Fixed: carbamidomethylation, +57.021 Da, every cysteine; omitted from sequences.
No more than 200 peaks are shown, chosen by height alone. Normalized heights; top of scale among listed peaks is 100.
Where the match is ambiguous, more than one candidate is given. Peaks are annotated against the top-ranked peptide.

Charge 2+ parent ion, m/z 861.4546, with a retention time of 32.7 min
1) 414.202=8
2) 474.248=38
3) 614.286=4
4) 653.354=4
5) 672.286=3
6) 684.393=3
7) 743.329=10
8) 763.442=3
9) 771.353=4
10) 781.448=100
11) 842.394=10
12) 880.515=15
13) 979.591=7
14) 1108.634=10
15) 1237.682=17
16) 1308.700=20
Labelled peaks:
474.248 y4+
684.393 y6+ +PI
781.448 y7+ +P
880.515 y8+ +V
979.591 y9+ +V
1108.634 y10+ +E
1237.682 y11+ +E
1308.700 y12+ +A
414.202 b5+
614.286 b7+ +AE
743.329 b8+ +E
842.394 b9+ +V
763.442 y7-H2O+
Best match: AAAAEAEEVVPPIPETK
Match confidence: 99%
Other possibilities: n/a
Precursor mass error: +3.7 ppm
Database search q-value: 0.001
Termini: one end was not made by the enzyme
Order not fixed by the main ion series: A1-E5, P12-I13, P14-K17

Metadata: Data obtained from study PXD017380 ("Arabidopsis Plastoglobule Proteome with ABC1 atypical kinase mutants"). The sample originates from Arabidopsis thaliana. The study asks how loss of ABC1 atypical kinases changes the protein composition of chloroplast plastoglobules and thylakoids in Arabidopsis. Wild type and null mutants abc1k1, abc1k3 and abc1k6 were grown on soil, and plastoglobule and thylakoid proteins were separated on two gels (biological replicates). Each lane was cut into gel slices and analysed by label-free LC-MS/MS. The sample: strain: Col-0; time: 2.5 weeks growth; medium: soil, 16 hour photoperiod. The protease used was trypsin. Measurements were performed with Q Exactive as the instrument.